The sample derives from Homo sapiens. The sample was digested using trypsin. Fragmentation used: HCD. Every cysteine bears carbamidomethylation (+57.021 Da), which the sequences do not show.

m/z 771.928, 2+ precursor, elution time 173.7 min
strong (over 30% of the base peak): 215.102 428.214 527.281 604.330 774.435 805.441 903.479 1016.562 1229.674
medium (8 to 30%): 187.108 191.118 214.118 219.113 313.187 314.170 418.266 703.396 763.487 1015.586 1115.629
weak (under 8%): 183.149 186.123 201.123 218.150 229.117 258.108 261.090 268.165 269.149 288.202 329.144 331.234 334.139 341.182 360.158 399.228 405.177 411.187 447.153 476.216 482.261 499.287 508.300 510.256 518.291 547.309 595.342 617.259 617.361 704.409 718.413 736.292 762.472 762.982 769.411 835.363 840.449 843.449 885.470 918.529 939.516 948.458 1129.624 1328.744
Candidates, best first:
* DVVNVLQ(deam)AVGESLAK | high, 99%
Formula: C67H115N17O24; Monoisotopic mass: 1541.8301 Da
Ion assignments: [(1016.562, "y10"), (903.479, "y9"), (215.102, "b2"), (604.330, "y6"), (428.214, "b4"), (1229.674, "y12"), (527.281, "b5"), (774.435, "y8"), (187.108, "a2"), (214.118, "int(VN)"), (703.396, "y7"), (1115.629, "y11"), (314.170, "b3"), (418.266, "y4"), (313.187, "int(VVN)"), (510.256, "b5-NH3"), (547.309, "y5"), (186.123, "int(VN-CO)"), (885.470, "y9-H2O"), (1328.744, "y13"), (411.187, "b4-NH3"), (840.449, "b8"), (499.287, "a5"), (769.411, "b7"), (331.234, "y3"), (201.123, "y2-NH3"), (939.516, "b9"), (218.150, "y2")]